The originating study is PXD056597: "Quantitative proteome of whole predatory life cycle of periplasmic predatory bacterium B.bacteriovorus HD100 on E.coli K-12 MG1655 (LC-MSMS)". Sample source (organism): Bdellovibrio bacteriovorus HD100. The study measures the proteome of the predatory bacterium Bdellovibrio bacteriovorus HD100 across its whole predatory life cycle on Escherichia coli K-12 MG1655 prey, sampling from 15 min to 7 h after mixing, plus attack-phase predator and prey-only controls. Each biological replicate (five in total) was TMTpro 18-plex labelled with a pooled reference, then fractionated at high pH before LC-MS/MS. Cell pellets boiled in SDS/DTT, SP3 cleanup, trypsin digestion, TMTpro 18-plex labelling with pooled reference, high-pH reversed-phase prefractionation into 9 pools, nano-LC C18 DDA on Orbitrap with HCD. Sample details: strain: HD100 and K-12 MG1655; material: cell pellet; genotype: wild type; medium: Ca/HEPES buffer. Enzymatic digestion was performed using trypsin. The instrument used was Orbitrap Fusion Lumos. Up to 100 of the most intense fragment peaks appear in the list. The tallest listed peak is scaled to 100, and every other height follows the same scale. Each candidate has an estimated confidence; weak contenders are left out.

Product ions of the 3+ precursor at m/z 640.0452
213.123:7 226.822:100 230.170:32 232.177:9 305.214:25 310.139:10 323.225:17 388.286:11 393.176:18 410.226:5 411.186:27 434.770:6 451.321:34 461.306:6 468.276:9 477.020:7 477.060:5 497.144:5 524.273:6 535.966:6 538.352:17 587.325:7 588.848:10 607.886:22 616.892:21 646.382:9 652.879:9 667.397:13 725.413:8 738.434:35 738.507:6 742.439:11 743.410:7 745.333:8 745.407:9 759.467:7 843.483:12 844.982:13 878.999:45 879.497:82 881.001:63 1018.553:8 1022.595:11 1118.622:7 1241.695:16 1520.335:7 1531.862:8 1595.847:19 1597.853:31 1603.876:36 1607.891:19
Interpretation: (+304.21)-YK(+304.21)FEQYK(+304.21), 0.90
PTMs: a TMTpro tag on the N-terminus, a TMTpro tag on K2 and a TMTpro tag on K7
Molecular formula: C73[13C]21H143N13[15N]6O22
Precursor error: -2.3 ppm
Backbone bonds with an ion: 5 of 6
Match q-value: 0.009
From protein: Uncharacterized protein (Bd0857, Q6MPJ6)
Residues: 200-206
Explained peaks: 451.32 is y1, 742.44 is y3, 1018.55 is y5, 468.28 is b1, 588.85 is b4^2+, 652.88 is b5^2+, 725.41 is y3-NH3, 305.21 is tag ion